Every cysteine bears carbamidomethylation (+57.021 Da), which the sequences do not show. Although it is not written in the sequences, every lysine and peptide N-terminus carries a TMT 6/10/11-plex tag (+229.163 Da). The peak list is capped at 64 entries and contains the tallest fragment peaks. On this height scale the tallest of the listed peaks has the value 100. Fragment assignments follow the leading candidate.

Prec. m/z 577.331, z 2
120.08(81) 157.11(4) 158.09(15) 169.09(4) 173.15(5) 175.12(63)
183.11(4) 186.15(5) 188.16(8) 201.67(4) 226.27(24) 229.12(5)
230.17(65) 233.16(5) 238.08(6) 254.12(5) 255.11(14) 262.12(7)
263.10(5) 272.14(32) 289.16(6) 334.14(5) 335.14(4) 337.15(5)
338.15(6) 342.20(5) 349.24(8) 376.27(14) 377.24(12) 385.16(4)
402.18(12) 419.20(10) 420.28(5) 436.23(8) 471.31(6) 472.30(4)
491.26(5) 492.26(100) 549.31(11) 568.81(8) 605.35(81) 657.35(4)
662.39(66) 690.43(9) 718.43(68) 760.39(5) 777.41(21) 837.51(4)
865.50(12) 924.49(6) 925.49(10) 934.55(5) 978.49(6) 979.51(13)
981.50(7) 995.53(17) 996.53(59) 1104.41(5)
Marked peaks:
y1 +R: 175.12
y2 +N: 289.16
y3 +F: 436.23
y4 +L: 549.31
y5 +I: 662.39
y6 +D: 777.41
b1 +F: 377.24
b2 +D: 492.26
b3 +I: 605.35
b4 +L: 718.43
b5 +F: 865.50
y1-18: 157.11
y1-17: 158.09
y2-17: 272.14
y3-17: 419.20
y6-17: 760.39
a1: 349.24
a4: 690.43
a5: 837.51
parent-17^2: 568.81
int(DI): 229.12
int(FN): 262.12
int(DIL): 342.20
immonium F: 120.08
intact tag: 230.17
Sequence: FDILFNR (confident, 99%)
PTMs: only the fixed ones
Matched intensity: 71%
Backbone bonds with an ion: 6 of 6
Protein: CWF19-like protein 1 (CWF19L1, Q69YN2)
Position in protein: 18-24
Organism: Homo sapiens
Observed mass: 1152.647 Da

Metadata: Origin (species): Homo sapiens. Recorded for this sample: strain: SaOS-2; material: osteosarcoma cells; tmt mix: MST4 overexpression and empty vector control, three replicates each. The protease used was trypsin. The fragmentation method was HCD, and the measurements were made on Orbitrap Fusion.